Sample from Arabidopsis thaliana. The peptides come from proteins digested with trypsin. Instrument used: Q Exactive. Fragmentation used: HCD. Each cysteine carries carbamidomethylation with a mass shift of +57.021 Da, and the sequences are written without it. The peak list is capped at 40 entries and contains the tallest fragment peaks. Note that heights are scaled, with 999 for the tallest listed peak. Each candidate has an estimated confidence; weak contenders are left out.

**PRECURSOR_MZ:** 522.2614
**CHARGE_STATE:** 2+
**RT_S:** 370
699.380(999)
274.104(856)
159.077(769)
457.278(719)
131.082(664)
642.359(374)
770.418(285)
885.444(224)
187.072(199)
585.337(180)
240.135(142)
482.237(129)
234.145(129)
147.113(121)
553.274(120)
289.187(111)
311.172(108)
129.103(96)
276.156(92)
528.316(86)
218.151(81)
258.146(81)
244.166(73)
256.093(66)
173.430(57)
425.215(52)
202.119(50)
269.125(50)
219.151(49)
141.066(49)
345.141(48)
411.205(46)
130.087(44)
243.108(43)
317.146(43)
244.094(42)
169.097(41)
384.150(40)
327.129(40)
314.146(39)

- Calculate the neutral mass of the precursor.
  With 1.00728 as the proton mass, (m/z − 1.00728) × 2 = 1042.508 Da.

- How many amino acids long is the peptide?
  Residues: 13.

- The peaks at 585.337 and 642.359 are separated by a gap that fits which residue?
  For a gap of 57.022, the match is glycine (G), with residue mass 57.021.

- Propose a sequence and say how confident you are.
  SADAGGGAPAAAK
Reliability: 99%

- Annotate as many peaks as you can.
  * 147.113 = y1+
* 218.151 = y2+
* 289.187 = y3+
* 457.278 = y5+
* 528.316 = y6+
* 585.337 = y7+
* 642.359 = y8+
* 699.380 = y9+
* 770.418 = y10+
* 885.444 = y11+
* 159.077 = b2+
* 274.104 = b3+
* 345.141 = b4+
* 129.103 = y1-H2O+
* 130.087 = y1-NH3+
* 141.066 = b2-H2O+
* 256.093 = b3-H2O+
* 327.129 = b4-H2O+
* 384.150 = b5-H2O+
* 131.082 = a2+
* 317.146 = a4+
* 169.097 = int AP
* 187.072 = int AD
* 240.135 = int APA
* 243.108 = int AGGG
* 244.094 = int DAG
* 311.172 = int APAA

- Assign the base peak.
  m/z 699.380 = y9+; the last 9 residues (GGGAPAAAK), charge 1+.

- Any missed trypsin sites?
  Zero missed sites.